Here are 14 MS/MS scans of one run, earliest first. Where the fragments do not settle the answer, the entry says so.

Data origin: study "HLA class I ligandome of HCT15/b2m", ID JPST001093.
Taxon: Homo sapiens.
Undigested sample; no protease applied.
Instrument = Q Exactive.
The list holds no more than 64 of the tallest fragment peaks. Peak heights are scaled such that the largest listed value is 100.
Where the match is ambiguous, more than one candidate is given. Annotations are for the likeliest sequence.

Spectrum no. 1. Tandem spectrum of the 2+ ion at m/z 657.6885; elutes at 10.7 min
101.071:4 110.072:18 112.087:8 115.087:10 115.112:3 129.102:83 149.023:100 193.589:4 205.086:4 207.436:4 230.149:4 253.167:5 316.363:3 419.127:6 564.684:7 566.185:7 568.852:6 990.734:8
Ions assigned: no ion series assigned
Suggested sequence: no reliable match

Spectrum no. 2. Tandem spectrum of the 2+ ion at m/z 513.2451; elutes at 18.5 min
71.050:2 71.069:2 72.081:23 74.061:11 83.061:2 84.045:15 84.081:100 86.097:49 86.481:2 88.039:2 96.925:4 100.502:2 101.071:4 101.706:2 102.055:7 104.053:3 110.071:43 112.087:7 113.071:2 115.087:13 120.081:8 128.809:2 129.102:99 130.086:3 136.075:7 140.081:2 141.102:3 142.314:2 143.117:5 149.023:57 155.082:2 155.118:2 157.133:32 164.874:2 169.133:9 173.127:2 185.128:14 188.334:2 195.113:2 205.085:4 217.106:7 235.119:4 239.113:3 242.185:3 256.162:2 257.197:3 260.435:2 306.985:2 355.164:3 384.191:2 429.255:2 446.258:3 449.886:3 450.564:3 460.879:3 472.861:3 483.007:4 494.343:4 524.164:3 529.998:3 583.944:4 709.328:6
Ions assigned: no ion series assigned
Suggested sequence: no confident match

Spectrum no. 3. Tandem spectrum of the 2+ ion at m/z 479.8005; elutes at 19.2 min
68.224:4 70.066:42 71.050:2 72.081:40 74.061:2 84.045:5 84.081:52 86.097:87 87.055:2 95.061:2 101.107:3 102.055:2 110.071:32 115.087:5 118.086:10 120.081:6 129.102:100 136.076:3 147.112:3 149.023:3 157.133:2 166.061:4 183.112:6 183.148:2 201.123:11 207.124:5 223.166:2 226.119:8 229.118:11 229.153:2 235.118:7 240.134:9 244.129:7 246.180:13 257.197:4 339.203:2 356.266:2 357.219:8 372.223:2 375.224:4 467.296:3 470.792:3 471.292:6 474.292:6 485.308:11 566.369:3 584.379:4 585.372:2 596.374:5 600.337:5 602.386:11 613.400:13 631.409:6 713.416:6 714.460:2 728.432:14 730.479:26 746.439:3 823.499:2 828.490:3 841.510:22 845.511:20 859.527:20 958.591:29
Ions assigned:
118.086	y(1) +V
246.180	y(2) +K
375.224	y(3) +E
474.292	y(4) +V
602.386	y(5) +K
730.479	y(6) +K
845.511	y(7) +D
229.118	b(2) +LD
357.219	b(3) +K
485.308	b(4) +K
584.379	b(5) +V
713.416	b(6) +E
841.510	b(7) +K
229.153	y(2)-NH3
828.490	y(7)-NH3
339.203	b(3)-H2O
467.296	b(4)-H2O
566.369	b(5)-H2O
823.499	b(7)-H2O
201.123	a(2)
470.792	precursor-H2O 2+
471.292	precursor-NH3 2+
958.591	precursor
244.129	int. DK
257.197	int. KK
356.266	int. KKV
372.223	int. DKK
72.081	V immonium
84.045	E-H2O immonium
84.081	K-NH3 immonium
86.097	L/I immonium
101.107	K immonium
102.055	E immonium
Suggested sequence: LDKKVEKV
Confidence: 0.98
Could also be: none found
Bond coverage: 7 of 7 | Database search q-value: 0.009

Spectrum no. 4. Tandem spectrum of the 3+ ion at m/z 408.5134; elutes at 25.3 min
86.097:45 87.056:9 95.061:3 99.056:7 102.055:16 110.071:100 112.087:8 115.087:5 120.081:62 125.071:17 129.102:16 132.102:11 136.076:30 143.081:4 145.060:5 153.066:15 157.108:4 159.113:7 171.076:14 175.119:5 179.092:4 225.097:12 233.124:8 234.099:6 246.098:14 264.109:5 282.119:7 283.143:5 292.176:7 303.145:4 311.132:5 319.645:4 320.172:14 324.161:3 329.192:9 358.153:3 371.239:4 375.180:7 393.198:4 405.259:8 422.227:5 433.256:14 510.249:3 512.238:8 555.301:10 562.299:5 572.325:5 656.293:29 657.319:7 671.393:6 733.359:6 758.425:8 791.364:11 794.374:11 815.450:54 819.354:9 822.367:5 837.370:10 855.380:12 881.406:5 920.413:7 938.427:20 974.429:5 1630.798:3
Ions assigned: no ion series assigned
Suggested sequence: unassigned

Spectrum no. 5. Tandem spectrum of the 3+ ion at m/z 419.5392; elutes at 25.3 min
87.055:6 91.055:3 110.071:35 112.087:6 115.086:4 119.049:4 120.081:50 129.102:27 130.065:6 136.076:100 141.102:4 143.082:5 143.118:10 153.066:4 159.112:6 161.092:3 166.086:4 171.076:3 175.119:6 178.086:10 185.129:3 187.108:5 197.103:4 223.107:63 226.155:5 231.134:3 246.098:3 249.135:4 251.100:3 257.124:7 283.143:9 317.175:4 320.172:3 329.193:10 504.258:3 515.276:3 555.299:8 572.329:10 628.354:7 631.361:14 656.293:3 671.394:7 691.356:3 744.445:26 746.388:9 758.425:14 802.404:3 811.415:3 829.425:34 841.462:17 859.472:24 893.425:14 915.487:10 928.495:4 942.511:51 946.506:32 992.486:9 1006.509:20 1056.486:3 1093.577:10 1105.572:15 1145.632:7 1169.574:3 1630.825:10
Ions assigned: no ion series assigned
Suggested sequence: not identified

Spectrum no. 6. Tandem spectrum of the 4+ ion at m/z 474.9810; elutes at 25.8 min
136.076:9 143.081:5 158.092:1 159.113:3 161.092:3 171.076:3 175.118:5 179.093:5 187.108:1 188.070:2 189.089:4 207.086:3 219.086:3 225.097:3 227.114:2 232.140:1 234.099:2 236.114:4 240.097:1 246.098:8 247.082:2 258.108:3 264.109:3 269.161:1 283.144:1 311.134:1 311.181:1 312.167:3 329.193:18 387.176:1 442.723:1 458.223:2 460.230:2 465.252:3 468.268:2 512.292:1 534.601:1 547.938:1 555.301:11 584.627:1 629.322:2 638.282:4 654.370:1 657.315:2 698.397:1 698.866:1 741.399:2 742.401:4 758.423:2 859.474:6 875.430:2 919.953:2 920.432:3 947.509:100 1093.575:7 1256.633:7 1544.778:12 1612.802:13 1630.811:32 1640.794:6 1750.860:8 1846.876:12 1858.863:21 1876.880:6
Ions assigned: no ion series assigned
Suggested sequence: not identified

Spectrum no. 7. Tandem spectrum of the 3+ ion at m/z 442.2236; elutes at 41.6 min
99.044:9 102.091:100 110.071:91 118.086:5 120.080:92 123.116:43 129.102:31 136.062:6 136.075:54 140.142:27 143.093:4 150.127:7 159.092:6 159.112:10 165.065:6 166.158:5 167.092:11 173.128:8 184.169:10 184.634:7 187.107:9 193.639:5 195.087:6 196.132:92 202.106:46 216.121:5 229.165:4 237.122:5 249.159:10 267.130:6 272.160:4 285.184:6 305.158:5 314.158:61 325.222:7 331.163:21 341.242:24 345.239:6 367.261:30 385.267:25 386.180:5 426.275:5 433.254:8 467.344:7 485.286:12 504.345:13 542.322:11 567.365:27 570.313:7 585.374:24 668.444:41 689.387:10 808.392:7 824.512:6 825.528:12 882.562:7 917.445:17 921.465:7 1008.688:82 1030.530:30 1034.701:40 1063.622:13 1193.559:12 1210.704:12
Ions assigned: no ion series assigned
Suggested sequence: none found

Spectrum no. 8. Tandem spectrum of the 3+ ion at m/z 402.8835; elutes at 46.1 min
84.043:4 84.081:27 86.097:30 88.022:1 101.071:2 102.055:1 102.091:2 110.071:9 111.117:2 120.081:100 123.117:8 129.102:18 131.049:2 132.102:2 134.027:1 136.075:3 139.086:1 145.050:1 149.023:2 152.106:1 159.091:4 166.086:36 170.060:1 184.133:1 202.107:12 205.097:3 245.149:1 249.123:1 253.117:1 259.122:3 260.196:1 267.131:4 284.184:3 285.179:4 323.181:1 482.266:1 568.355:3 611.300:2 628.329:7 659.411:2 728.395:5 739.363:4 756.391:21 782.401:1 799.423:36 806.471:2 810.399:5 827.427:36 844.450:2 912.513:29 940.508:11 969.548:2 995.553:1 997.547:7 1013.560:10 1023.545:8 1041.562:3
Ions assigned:
166.086	y(1) +F
267.131	y(2) +T
628.329	b(4)
756.391	b(5) +Q
827.427	b(6) +A
940.508	b(7) +L
1041.562	b(8) +T
249.123	y(2)-H2O
482.266	b(3)-NH3
611.300	b(4)-NH3
739.363	b(5)-NH3
810.399	b(6)-NH3
1023.545	b(8)-H2O
728.395	a(5)
912.513	a(7)
1013.560	a(8)
84.043	E-H2O immonium
86.097	L/I immonium
101.071	Q immonium
102.055	E immonium
120.081	F immonium
159.091	W immonium
Suggested sequence: RRWEQALTF
Confidence: 0.95
Could also be: none found
Bond coverage: 5 of 8 | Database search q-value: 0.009

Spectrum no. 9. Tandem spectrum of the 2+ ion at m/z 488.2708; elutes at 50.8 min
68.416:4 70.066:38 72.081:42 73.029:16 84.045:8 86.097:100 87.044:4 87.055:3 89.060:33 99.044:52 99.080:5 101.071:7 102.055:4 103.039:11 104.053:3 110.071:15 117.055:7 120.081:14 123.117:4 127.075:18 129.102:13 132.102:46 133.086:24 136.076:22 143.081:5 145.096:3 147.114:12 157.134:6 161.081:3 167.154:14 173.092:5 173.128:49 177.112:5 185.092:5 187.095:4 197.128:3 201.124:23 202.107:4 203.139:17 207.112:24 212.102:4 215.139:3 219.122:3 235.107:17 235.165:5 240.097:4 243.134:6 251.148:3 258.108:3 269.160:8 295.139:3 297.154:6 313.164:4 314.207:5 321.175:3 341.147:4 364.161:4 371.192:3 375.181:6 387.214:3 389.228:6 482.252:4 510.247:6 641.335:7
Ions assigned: no ion series assigned
Suggested sequence: none found

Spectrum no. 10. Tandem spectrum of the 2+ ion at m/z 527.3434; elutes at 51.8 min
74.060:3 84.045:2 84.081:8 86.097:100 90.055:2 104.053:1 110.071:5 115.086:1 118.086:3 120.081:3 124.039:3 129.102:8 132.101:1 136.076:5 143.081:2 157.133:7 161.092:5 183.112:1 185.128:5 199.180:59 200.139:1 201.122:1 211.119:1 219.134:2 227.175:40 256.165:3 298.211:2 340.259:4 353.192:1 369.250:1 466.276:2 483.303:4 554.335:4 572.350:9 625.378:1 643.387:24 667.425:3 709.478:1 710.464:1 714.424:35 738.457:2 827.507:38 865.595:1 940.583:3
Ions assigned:
90.055	y(1) +A
161.092	y(2) +A
572.350	y(6)
643.387	y(7) +A
714.424	y(8) +A
827.507	y(9) +L
940.583	y(10) +L
227.175	b(2) +LL
340.259	b(3) +L
143.081	y(2)-H2O
199.180	a(2)
157.133	int. LA-CO
185.128	int. LA
256.165	int. LAA
298.211	int. LLA
369.250	int. LLAA
86.097	L/I immonium
Suggested sequence: LLLAAARLAAA
Confidence: 0.99
Could also be: none found
Bond coverage: 7 of 10 | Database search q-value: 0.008

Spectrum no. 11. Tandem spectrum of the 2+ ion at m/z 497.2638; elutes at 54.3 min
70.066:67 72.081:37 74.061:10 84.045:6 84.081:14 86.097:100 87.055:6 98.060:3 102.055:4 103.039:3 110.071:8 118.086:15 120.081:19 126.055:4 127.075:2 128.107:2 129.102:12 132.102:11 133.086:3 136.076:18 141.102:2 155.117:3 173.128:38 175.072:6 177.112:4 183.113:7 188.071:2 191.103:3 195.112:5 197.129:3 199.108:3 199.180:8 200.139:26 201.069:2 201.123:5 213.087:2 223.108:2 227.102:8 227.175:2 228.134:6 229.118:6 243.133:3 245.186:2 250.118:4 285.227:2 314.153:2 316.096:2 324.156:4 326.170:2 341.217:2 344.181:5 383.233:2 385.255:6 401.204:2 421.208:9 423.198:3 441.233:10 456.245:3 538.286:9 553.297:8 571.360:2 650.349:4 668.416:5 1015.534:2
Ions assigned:
118.086	y(1) +V
344.181	y(3) +PE
441.233	y(4) +P
538.286	y(5) +P
228.134	b(2) +NL
341.217	b(3) +L
456.245	b(4) +D
553.297	b(5) +P
650.349	b(6) +P
229.118	y(2)-H2O
326.170	y(3)-H2O
87.055	a(1)
200.139	a(2)
195.112	int. PP
199.108	int. PE-CO
199.180	int. LL-CO
213.087	int. DP
227.102	int. PE
227.175	int. LL
324.156	int. PPE
421.208	int. PPPE
70.066	P immonium
72.081	V immonium
84.045	E-H2O immonium
86.097	L/I immonium
102.055	E immonium
Suggested sequence: NLLDPPPEV
Confidence: 0.90
Could also be: none found
Bond coverage: 6 of 8 | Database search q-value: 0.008

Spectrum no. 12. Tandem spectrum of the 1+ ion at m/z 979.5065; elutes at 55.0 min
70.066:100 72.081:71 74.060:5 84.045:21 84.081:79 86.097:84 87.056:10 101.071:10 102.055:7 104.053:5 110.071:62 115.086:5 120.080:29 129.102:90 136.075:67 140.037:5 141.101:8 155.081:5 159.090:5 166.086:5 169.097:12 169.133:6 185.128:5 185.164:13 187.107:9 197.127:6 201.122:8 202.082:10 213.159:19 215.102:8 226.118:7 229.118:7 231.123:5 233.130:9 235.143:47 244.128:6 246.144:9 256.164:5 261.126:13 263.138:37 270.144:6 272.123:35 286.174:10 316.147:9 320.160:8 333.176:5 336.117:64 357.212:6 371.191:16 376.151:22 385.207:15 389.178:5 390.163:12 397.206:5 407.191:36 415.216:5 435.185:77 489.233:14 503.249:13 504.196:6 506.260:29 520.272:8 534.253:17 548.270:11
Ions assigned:
246.144	y(2) +NI
333.176	y(3) +S
263.138	b(2) +VY
320.160	b(3) +G
435.185	b(4) +D
534.253	b(5) +V
235.143	a(2)
407.191	a(4)
506.260	a(5)
272.123	int. GDV
336.117	int. YGD
385.207	int. GDVI
415.216	int. DVIS
72.081	V immonium
86.097	L/I immonium
87.056	N immonium
136.075	Y immonium
Suggested sequence: VYGDVISNI
Confidence: 0.90
Could also be: none found
Bond coverage: 6 of 8 | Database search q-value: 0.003

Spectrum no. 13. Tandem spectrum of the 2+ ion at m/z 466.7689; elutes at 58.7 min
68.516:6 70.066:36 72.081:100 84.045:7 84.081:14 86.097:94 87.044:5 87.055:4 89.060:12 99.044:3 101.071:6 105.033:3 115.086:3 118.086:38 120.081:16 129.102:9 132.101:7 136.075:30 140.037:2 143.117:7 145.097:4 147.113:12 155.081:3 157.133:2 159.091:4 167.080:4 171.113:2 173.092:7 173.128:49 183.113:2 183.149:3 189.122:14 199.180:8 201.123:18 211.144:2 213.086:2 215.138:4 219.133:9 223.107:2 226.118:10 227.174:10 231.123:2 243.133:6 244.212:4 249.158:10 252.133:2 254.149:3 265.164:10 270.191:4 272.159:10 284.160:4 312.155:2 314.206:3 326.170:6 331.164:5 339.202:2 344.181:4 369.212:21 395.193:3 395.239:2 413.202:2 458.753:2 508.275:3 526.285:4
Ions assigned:
118.086	y(1) +V
189.122	y(2) +A
201.123	b(2) +SI
314.206	b(3) +L
171.113	y(2)-H2O
272.159	y(3)-H2O
183.113	b(2)-H2O
526.285	b(5)-H2O
173.128	a(2)
145.097	int. TA-CO
155.081	int. TA-H2O
173.092	int. TA
199.180	int. IL-CO
215.138	int. LE-CO
227.174	int. IL
243.133	int. LE
326.170	int. LET-H2O
344.181	int. LET
72.081	V immonium
84.045	E-H2O immonium
86.097	L/I immonium
Suggested sequence: SILETVTAV
Confidence: 0.25
Could also be: none found

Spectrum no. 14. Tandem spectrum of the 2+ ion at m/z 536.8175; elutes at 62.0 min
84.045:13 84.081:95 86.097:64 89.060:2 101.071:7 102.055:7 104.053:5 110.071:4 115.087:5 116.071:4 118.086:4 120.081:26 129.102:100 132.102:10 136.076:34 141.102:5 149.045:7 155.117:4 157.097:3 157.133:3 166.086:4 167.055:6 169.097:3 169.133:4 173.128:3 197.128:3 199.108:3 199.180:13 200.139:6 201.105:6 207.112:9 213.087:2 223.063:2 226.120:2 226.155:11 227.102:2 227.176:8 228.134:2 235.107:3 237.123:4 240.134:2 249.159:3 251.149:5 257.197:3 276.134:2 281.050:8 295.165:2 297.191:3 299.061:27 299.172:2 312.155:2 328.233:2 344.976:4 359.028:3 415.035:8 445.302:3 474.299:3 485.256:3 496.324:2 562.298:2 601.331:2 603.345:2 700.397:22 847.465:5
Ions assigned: no ion series assigned
Suggested sequence: none found